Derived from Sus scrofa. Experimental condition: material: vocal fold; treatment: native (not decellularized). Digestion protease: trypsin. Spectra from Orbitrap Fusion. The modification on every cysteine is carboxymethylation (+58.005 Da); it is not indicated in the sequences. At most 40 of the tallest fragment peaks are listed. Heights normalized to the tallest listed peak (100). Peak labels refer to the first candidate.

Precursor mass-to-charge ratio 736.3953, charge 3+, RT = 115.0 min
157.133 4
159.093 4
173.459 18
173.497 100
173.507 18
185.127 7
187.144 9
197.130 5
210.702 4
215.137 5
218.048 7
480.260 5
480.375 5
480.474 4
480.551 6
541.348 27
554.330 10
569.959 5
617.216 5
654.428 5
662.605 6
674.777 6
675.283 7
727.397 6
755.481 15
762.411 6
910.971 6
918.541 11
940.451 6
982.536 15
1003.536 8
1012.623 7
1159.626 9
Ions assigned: a2+ 187.144; b2-H2O+ 197.130; b2+ 215.137; y5+ 541.348; y6+ 654.428; y7+ 755.481; y8+ 918.541
Best candidate: LTAQTSAGPLSDFYTLPVGIR
Probability correct: 0.90
Runners-up: n/a
Formula: C100H159N25O31; Mass error: +0.3 ppm; Share of listed intensity explained: 21%; Cleavages seen: 5 of 20; Observed mass: 2206.164 Da